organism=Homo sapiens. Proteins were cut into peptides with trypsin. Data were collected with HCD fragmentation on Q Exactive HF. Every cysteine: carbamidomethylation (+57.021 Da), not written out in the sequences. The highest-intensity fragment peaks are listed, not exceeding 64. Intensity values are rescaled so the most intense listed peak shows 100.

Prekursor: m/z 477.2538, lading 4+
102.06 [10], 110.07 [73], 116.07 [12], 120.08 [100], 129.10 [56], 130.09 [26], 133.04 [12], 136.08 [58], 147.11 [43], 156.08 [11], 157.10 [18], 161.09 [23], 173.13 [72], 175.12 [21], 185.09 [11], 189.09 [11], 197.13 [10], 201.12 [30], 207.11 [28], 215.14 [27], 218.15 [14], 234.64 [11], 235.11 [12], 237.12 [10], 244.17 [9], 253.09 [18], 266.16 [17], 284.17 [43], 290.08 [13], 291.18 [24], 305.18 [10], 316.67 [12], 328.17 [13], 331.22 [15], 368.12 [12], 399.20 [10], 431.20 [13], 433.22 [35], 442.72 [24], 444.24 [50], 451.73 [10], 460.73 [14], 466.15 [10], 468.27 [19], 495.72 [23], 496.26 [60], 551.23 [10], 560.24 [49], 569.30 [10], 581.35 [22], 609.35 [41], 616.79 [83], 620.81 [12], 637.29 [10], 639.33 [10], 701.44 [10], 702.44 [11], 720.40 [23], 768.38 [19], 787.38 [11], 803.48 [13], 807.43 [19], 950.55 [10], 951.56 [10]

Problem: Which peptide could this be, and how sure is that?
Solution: GNRPAILTYHDVGLN[Deamidated]HK
Match confidence: confident, 98%
Also possible: none close

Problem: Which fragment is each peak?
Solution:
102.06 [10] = none, 110.07 [73] = imm. H, 116.07 [12] = none, 120.08 [100] = none, 129.10 [56] = y1-H2O, 130.09 [26] = y1-NH3, 133.04 [12] = none, 136.08 [58] = imm. Y, 147.11 [43] = y1, 156.08 [11] = b3-NH3++, 157.10 [18] = none, 161.09 [23] = none, 173.13 [72] = none, 175.12 [21] = none, 185.09 [11] = none, 189.09 [11] = none, 197.13 [10] = none, 201.12 [30] = none, 207.11 [28] = none, 215.14 [27] = none, 218.15 [14] = none, 234.64 [11] = none, 235.11 [12] = none, 237.12 [10] = none, 244.17 [9] = none, 253.09 [18] = none, 266.16 [17] = y2-H2O, 284.17 [43] = y2, 290.08 [13] = none, 291.18 [24] = none, 305.18 [10] = b6++, 316.67 [12] = none, 328.17 [13] = b3, 331.22 [15] = none, 368.12 [12] = none, 399.20 [10] = y3, 431.20 [13] = none, 433.22 [35] = y11+++, 442.72 [24] = none, 444.24 [50] = none, 451.73 [10] = y8-H2O++, 460.73 [14] = y8++, 466.15 [10] = none, 468.27 [19] = a5, 495.72 [23] = none, 496.26 [60] = b5, 551.23 [10] = none, 560.24 [49] = none, 569.30 [10] = y5, 581.35 [22] = a6, 609.35 [41] = b6, 616.79 [83] = none, 620.81 [12] = none, 637.29 [10] = none, 639.33 [10] = none, 701.44 [10] = none, 702.44 [11] = none, 720.40 [23] = none, 768.38 [19] = none, 787.38 [11] = none, 803.48 [13] = none, 807.43 [19] = none, 950.55 [10] = none, 951.56 [10] = none

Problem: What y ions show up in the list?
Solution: y1, y2, y3, y5, y8 and y11.

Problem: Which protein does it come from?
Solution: Protein NDRG4 (NDRG4, Q9ULP0), residues 28 to 44.